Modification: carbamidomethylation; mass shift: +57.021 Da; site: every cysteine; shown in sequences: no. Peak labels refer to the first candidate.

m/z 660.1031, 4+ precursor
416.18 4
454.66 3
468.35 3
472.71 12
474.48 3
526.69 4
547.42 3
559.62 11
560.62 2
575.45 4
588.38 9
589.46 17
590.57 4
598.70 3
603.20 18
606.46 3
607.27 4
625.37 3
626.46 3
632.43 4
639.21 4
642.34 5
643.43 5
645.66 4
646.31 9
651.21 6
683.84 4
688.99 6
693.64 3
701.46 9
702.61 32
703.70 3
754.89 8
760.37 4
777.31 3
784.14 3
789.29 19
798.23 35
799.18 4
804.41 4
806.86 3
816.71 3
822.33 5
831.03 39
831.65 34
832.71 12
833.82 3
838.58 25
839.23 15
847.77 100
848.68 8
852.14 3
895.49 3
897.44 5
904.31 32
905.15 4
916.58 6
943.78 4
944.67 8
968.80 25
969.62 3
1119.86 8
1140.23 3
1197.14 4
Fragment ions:
y4	474.48
y5	589.46
y5 iso1	590.57
b16^3	603.20
b17^3	646.31
b12^2	688.99
y6	702.61
y6 iso1	703.70
b14-H2O^2	789.29
b14^2	798.23
y14^2	816.71
y7	831.65
y7 iso1	832.71
b15-H2O^2	838.58
b15^2	847.77
y15^2	852.14
b16^2	904.31
y8	944.67
b17^2	968.80
b10	1119.86
b20^2	1140.23
Assignment: ANHEQIIEAIKEMSVLELN[Deamidated]DLVK
Chance of being right: 80%
Measured neutral mass: 2636.383 Da

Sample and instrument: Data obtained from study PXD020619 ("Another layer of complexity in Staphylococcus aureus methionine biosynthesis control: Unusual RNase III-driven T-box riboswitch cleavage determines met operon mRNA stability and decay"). Sample species: Staphylococcus aureus subsp. aureus str. Newman. Proteins were proteolysed with trypsin. Precursors were fragmented using CID. Expect fragment mass errors of up to 0.5 m/z.